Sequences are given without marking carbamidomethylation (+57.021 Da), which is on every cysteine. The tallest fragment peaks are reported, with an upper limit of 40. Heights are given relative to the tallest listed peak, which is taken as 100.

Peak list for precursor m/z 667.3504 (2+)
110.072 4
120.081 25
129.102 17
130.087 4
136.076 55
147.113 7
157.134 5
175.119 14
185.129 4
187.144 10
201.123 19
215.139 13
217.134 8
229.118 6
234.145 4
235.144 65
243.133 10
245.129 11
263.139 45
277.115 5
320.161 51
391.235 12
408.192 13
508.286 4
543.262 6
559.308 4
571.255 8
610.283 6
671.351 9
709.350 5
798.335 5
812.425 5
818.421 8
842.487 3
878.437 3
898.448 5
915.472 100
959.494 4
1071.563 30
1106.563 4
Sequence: YVGVPFYYIGR
How sure: 0.99
Theoretical neutral mass: 1332.6867 Da; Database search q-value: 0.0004; Precursor neutral mass: 1332.686 Da; Residues the ladder does not order: Y1-V2, Y8-G10
Explained peaks:
175.119	y1
508.286	y4
671.351	y5
818.421	y6
915.472	y7
1071.563	y9
263.139	b2
320.161	b3
898.448	y7-NH3
245.129	b2-H2O
235.144	a2
408.192	int. PFY
571.255	int. PFYY
120.081	imm. F
136.076	imm. Y

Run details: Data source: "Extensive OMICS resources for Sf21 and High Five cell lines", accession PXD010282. The study covers Spodoptera frugiperda and Trichoplusia ni. Digestion: trypsin. These are deconvoluted peaks, so an ion of higher charge, the precursor included, can appear at its 1+ m/z.